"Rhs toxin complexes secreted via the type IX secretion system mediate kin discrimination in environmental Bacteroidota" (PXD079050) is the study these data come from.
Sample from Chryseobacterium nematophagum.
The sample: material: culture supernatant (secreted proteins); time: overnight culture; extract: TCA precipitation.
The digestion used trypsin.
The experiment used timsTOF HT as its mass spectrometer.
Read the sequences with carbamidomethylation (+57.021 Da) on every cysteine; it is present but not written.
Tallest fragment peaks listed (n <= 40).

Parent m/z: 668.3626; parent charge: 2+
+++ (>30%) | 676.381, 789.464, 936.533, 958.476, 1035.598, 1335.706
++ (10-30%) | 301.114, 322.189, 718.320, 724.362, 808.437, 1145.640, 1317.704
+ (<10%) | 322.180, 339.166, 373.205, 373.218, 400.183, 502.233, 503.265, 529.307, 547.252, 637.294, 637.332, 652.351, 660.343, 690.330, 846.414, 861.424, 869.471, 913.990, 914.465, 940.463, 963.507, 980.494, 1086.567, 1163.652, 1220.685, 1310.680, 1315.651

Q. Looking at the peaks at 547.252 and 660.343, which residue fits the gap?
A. The interval measures 113.091 and matches leucine or isoleucine (L/I), residue mass 113.084.

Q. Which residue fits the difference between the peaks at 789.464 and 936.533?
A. The gap is 147.069, which matches phenylalanine (F), residue mass 147.068.

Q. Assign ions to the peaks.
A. [(373.205, "y3 +PEK"), (529.307, "y4 +R"), (676.381, "y5 +F"), (789.464, "y6 +L"), (936.533, "y7 +F"), (1035.598, "y8 +V"), (1163.652, "y9 +Q"), (1220.685, "y10 +G"), (301.114, "b3 +DGQ"), (400.183, "b4 +V"), (547.252, "b5 +F"), (660.343, "b6 +L"), (963.507, "b8 +FR"), (1145.640, "y9-H2O"), (1335.706, "p")]

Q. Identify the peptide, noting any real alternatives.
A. DGQVFLFRPEK - 99%

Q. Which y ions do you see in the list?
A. y3, y4, y5, y6, y7, y8, y9 and y10.